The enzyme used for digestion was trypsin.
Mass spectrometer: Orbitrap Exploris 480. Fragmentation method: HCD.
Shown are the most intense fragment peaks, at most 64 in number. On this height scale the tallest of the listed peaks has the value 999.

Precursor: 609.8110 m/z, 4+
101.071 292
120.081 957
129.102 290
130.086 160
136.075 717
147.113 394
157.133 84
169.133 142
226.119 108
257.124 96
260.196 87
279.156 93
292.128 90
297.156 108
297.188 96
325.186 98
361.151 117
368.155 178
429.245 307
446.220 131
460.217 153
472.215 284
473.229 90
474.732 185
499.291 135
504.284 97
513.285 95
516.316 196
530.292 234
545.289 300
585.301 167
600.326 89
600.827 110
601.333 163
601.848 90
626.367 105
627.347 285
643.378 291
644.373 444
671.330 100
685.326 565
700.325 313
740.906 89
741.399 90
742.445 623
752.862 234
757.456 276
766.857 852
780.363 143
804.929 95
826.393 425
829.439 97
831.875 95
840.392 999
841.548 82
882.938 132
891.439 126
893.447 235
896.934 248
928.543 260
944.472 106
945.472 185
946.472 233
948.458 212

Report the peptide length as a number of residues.
Number of residues: 19.

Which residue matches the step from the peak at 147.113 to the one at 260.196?
Observed difference: 113.083. Matching residue: leucine or isoleucine (L/I). Residue mass: 113.084.

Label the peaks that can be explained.
147.113 (y1 +K), 260.196 (y2 +I), 516.316 (y4 +QQ), 644.373 (y5 +Q), 757.456 (y6 +L), 804.929 (y12^2), 472.215 (b4), 585.301 (b5 +I), 700.325 (b6 +D), 685.326 (b11^2), 766.857 (b12^2 +Y), 840.392 (b13^2 +F), 896.934 (b14^2 +L), 129.102 (y1-H2O), 130.086 (y1-NH3), 499.291 (y4-NH3), 627.347 (y5-NH3), 831.875 (b13-NH3^2), 257.124 (internal-QQ), 101.071 (imm. Q), 120.081 (imm. F), 136.075 (imm. Y)

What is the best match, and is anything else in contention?
  AREDIDQQQREYFLQQQIK (very strong)
Likely interfering peptide: GAYSVVITPQGK (2+), giving 292.128 (b3), 429.245 (y4), 530.292 (y5), 643.378 (y6), 742.445 (y7), 928.543 (y9)